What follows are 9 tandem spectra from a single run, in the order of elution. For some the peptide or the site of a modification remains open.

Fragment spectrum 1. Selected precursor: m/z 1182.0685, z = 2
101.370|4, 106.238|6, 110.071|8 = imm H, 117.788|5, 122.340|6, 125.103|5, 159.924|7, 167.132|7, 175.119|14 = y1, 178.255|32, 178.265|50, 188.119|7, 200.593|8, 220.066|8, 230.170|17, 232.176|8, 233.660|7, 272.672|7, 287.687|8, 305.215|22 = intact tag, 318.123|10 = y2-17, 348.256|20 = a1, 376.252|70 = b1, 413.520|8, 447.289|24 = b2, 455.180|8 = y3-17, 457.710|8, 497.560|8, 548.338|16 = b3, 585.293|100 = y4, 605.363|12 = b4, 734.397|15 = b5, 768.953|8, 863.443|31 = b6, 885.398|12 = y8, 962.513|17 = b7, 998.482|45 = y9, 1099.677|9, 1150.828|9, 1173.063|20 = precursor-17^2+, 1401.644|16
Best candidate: (tmtpro)-AATGEEVSAEDLGGADLHC(cam)R picked at isotope +1
Est. probability: 0.99
Close rivals: none found
PTMs: a TMTpro tag on the N-terminus and carbamidomethylation on C19

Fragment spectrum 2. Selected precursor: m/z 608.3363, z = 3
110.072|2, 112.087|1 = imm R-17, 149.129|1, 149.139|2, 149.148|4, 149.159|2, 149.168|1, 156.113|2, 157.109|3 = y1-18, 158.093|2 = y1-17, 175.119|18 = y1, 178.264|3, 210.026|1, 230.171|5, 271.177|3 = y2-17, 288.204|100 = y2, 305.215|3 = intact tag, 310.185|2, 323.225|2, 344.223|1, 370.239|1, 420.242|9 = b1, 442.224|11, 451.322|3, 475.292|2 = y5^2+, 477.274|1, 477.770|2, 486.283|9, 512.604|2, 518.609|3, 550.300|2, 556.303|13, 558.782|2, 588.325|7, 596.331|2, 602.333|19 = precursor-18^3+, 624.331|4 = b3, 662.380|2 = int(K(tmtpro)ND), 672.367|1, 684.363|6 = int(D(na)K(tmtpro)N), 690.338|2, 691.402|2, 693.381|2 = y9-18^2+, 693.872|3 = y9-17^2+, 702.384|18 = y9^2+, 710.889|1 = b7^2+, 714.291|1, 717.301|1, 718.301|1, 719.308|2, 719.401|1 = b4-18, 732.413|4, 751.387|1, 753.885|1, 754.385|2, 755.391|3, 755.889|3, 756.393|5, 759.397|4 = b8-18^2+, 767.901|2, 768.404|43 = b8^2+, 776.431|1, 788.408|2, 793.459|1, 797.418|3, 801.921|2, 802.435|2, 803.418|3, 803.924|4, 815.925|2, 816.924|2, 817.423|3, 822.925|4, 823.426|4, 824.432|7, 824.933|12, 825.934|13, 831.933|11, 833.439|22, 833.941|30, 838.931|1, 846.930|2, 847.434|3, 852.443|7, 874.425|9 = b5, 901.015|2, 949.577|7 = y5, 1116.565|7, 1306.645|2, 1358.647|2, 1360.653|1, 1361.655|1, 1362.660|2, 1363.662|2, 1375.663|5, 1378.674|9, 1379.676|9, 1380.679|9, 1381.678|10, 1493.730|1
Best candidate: (tmtpro)-DGFIDK(tmtpro)NDLR + a sodium ion in place of a proton (+21.982 Da) (site open)
Est. probability: 0.90
Close rivals: none found

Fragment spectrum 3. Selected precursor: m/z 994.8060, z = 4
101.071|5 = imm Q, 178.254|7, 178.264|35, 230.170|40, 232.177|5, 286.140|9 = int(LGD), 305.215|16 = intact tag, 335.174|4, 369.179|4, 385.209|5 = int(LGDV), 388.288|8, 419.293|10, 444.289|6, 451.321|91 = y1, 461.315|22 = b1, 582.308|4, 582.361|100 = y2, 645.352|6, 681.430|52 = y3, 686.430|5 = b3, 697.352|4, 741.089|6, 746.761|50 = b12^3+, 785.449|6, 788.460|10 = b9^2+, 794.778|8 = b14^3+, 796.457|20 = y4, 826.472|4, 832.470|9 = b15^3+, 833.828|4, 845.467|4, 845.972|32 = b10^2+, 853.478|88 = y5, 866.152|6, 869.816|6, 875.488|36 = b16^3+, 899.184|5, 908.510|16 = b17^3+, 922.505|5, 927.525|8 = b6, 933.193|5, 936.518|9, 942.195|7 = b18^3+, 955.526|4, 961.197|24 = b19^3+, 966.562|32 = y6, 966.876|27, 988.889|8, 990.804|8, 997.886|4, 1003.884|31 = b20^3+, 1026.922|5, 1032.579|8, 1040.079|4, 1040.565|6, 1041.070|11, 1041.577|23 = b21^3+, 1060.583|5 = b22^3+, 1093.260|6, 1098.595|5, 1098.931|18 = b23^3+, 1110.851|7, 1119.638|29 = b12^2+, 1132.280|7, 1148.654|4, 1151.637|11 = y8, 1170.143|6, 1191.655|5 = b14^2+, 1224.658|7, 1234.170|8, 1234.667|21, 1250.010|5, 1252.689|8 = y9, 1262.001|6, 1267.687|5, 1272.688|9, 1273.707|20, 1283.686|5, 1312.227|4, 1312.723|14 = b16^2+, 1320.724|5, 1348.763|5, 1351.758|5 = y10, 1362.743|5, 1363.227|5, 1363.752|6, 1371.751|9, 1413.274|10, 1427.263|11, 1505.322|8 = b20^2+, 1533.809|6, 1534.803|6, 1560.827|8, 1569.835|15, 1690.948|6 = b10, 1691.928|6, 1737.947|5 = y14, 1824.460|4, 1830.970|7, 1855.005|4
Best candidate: (tmtpro)-RPQPSGSK(tmtpro)EDK(tmtpro)DGSLEVTGQLGDVMK(tmtpro) picked at isotope +1
Est. probability: 0.99
Close rivals: none found
PTMs: a TMTpro tag on the N-terminus, a TMTpro tag on K8, a TMTpro tag on K11 and a TMTpro tag on K26

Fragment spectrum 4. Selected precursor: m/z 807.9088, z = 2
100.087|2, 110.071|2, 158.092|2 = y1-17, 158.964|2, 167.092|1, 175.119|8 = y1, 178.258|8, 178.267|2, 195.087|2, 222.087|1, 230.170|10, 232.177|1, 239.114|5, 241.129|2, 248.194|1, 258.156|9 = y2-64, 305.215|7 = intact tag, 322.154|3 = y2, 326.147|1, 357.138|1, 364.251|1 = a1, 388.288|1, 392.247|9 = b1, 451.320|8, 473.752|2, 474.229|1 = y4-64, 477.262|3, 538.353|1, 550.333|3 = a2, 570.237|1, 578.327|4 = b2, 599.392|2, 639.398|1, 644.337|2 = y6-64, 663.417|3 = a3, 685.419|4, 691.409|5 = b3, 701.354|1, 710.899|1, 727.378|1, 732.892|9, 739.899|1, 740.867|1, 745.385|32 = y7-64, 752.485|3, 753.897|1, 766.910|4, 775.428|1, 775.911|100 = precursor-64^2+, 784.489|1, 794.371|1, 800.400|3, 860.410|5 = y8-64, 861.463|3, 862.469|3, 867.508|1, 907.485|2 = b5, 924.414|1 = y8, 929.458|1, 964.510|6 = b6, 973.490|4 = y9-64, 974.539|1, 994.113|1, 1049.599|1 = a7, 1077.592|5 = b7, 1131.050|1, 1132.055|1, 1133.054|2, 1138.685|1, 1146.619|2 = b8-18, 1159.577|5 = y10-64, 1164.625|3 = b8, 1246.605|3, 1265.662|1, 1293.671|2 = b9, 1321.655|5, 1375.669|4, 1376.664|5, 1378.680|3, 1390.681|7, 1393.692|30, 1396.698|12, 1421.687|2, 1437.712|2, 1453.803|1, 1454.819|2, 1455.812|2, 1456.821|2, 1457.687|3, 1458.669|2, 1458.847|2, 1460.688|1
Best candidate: (tmtpro)-SWIDTGLSEM(ox)R
Est. probability: 0.90
Close rivals: none found
PTMs: a TMTpro tag on the N-terminus and oxidation on M10; Peptide ends: one end was not made by the enzyme

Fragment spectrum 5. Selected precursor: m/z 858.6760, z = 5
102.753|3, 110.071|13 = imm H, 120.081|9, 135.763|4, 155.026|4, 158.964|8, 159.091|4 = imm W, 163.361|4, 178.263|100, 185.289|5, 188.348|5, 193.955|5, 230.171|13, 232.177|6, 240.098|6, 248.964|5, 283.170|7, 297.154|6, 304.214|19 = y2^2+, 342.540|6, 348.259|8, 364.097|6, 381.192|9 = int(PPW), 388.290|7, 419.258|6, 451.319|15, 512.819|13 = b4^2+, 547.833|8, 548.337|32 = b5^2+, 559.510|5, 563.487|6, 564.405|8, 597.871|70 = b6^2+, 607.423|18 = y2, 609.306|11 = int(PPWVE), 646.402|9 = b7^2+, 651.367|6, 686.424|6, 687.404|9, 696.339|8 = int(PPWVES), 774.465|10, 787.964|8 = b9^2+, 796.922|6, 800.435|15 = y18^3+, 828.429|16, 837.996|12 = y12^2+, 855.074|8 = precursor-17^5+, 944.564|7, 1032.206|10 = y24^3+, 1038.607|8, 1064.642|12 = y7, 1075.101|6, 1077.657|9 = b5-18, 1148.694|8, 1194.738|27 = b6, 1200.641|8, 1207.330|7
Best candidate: (tmtpro)-K(tmtpro)SEAAVPPWVESHDEETIQQQILALSADK(tmtpro)R picked at isotope +1
Est. probability: 0.85
Close rivals: none found
PTMs: a TMTpro tag on the N-terminus, a TMTpro tag on K1 and a TMTpro tag on K29

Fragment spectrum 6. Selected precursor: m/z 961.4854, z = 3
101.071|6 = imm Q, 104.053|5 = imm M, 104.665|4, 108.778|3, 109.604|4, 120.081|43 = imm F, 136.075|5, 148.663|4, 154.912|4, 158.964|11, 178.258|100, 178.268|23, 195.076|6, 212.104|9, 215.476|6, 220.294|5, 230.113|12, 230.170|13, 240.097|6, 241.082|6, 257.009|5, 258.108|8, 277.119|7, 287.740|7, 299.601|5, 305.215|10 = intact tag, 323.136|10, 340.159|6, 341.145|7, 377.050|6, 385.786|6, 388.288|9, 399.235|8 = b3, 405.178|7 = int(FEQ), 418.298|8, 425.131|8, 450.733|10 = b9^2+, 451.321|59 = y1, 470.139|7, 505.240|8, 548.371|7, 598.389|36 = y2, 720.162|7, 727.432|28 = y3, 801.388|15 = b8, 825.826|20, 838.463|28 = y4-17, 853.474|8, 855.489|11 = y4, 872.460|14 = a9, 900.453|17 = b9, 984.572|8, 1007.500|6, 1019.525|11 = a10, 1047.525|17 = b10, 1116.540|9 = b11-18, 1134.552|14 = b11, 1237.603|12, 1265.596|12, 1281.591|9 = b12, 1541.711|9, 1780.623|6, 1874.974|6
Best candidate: RIEGGSSNVFSM(ox)FEQTQIQEFK(tmtpro)
Est. probability: 0.90
Close rivals: none found
PTMs: oxidation on M12 and a TMTpro tag on K22

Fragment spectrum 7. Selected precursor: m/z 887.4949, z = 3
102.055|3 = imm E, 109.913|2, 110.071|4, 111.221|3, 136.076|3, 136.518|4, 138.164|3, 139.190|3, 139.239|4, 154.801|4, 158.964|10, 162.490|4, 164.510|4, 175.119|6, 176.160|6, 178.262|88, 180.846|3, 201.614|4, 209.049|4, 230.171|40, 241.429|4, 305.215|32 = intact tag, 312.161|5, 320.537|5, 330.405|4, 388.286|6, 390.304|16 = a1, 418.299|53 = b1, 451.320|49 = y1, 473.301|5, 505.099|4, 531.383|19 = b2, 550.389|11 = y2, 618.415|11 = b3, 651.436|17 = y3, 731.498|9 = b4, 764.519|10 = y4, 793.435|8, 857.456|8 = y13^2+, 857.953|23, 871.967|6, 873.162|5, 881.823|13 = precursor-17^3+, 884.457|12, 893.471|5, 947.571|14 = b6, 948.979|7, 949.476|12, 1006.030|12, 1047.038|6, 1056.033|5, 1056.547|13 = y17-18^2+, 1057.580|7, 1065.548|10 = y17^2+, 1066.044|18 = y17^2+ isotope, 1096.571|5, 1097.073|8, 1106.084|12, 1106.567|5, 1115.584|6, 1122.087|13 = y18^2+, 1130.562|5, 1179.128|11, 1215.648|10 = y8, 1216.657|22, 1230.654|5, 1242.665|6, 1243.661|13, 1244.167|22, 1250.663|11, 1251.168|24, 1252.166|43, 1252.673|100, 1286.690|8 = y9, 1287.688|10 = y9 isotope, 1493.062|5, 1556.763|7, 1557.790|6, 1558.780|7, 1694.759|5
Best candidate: (tmtpro)-LISLTDENALAGNEELTVK(tmtpro) + a sodium ion in place of a proton (+21.982 Da) (site open)
Est. probability: 0.90
Close rivals: none found

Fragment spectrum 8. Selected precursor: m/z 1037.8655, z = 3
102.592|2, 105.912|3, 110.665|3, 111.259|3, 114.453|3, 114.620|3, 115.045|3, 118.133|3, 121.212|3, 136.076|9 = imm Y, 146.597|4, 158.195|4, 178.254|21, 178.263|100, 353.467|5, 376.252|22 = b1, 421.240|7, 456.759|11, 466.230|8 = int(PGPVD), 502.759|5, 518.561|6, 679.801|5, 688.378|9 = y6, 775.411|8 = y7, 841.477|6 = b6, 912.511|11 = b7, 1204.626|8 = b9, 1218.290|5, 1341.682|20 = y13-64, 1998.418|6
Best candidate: (tmtpro)-APGPVDAYEIQFIPM(ox)TEGVSPPFTAR picked at isotope +1
Est. probability: 0.50
Close rivals: (tmtpro)-APGPVDAYEIQ(deam)FIPM(ox)TEGVSPPFTAR 0.05
Either deamidation, or the instrument picked a heavier isotope.

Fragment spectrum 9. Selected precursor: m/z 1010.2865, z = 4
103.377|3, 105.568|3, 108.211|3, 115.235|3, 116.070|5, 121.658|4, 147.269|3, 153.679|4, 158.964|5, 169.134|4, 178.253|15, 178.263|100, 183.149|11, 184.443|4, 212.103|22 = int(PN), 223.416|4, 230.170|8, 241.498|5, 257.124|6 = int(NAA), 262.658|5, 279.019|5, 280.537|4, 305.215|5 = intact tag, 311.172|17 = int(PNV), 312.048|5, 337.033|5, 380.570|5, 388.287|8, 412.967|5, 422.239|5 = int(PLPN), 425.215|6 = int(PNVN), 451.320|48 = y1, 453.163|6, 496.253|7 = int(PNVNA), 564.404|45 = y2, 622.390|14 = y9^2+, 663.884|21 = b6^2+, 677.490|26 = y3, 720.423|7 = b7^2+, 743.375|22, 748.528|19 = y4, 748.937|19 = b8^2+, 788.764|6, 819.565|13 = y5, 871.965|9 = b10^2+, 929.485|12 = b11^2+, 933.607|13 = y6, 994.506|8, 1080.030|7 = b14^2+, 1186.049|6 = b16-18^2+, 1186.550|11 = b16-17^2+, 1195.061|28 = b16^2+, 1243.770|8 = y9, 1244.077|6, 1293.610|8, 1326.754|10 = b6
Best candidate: (tmtpro)-K(tmtpro)TMLEDLGMDDEGDDDPVPLPNVNAAILK(tmtpro)
Est. probability: 0.99
Close rivals: none found
PTMs: a TMTpro tag on the N-terminus, a TMTpro tag on K1 and a TMTpro tag on K29; Peptide ends: one end was not made by the enzyme

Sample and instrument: The sample material stems from Mus musculus. Conditions of this sample: material: heart. The proteins had been digested by trypsin. Mass spectrometer Orbitrap Fusion Lumos, fragmentation HCD.